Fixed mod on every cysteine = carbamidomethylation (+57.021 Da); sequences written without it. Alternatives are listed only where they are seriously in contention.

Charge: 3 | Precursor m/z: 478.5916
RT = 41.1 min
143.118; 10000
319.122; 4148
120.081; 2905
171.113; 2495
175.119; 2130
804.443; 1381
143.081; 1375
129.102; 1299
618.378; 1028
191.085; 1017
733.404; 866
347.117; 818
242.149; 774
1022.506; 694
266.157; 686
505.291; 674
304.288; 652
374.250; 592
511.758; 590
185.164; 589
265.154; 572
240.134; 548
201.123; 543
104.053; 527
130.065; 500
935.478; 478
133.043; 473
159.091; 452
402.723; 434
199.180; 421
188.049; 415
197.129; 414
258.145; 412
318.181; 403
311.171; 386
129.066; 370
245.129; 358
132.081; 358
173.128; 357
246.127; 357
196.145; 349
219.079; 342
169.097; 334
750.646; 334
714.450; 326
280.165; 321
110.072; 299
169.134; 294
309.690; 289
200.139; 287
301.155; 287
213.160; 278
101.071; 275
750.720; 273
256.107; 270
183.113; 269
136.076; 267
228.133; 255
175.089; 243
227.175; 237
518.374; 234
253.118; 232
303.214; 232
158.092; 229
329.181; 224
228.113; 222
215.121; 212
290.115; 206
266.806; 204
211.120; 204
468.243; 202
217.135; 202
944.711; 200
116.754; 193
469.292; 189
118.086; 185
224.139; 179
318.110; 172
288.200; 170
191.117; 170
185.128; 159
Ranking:
1) AVAGLSMADLMAKR (prob. 99%)
Elemental formula: C60H108N18O18S2; Monoisotopic mass: 1432.7530 Da; Error: -0.0 ppm; Precursor neutral mass: 1432.753 Da
Fragment ions: int AG-CO = 101.071 | immonium M = 104.053 | int AG = 129.066 | a2 = 143.118 | y1-NH3 = 158.092 | b2 = 171.113 | int LS-CO = 173.128 | y1 = 175.119 | int LS-H2O = 183.113 | int SM-CO = 191.085 | int AK = 200.139 | int LS = 201.123 | int SM = 219.079 | b3-H2O = 224.139 | int VAG = 228.133 | int GLS-H2O = 240.134 | b3 = 242.149 | int GLS = 258.145 | int SMA = 290.115 | y2 = 303.214 | y5++ = 309.690 | int MAD = 318.110 | int AGLS = 329.181 | y3 = 374.250 | y7++ = 402.723 | y8++ = 468.243 | y4 = 505.291 | y9++ = 511.758 | y5 = 618.378 | y6 = 733.404 | y7 = 804.443 | y8 = 935.478 | y9 = 1022.506

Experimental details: The material is from Macrostomum lignano. The proteins underwent trypsin digestion. MS instrument: Q Exactive | fragmentation: HCD.